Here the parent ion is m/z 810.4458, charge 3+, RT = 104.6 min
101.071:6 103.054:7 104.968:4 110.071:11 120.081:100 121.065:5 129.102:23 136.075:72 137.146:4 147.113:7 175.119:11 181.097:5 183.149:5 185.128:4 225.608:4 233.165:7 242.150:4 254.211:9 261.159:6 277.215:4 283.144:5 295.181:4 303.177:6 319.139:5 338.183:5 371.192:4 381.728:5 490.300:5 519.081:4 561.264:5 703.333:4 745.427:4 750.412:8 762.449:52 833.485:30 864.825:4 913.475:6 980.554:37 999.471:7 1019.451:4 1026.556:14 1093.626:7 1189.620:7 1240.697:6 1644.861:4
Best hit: PLPTVNQYLYFLFAPTLIYR
P(correct): 99%
Calculated monoisotopic mass: 2428.3195 Da; Backbone bonds with an ion: 9 of 19; Termini: one end was not made by the enzyme; Order not fixed by the main ion series: P1-Q7, F11-L12, P15-I18
Fragment assignments: 101.071 (Imm-Q); 120.081 (Imm-F); 136.075 (Imm-Y); 175.119 (y1); 183.149 (a2); 233.165 (internal FL-CO); 261.159 (internal FL); 338.183 (y2); 381.728 (y6^2); 490.300 (b5-H2O); 745.427 (y6-NH3); 750.412 (b7); 762.449 (y6); 833.485 (y7); 913.475 (b8); 980.554 (y8); 1026.556 (b9); 1189.620 (b10); 1240.697 (y10)

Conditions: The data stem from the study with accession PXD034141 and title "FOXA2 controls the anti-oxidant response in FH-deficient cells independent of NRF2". Derived from Mus musculus. Experimental condition: strain: Fh1fl/fl cell line; material: cells; genotype: wild type (Fh1 floxed); time: 48 hours culture; extract: RIME immunoprecipitation, on-bead tryptic digest. Proteolytic enzyme: trypsin. Mass spectrometer: Q Exactive HF. Fragmentation method: HCD.